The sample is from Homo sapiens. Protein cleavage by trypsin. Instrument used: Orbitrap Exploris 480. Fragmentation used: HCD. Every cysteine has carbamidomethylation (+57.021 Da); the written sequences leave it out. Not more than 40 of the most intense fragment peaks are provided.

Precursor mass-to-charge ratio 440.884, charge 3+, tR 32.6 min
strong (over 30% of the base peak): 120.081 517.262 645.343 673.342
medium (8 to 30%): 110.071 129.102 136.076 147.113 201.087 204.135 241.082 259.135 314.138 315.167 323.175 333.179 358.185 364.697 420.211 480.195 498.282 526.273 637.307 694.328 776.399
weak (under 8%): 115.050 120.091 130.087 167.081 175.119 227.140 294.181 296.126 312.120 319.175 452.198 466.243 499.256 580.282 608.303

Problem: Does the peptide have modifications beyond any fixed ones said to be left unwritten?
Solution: None to report.

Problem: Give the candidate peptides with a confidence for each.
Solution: {"SNRPAFMPSEGK": "99%"}

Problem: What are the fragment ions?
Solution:
imm. F 120.08
y1-H2O 129.10
y1-NH3 130.09
y1 147.11
y2 204.14
y5++ 259.14
PSE-H2O internal 296.13
PSE internal 314.14
y3-H2O 315.17
y3 333.18
b3 358.19
y4 420.21
a5 498.28
y5-H2O 499.26
y5 517.26
b5 526.27
y11-H2O++ 608.30
a6 645.34
b6 673.34

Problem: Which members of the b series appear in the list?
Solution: b3, b5 and b6.

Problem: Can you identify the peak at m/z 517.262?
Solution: The signal at m/z 517.262 is annotated y5: the last 5 residues (PSEGK), charge 1+.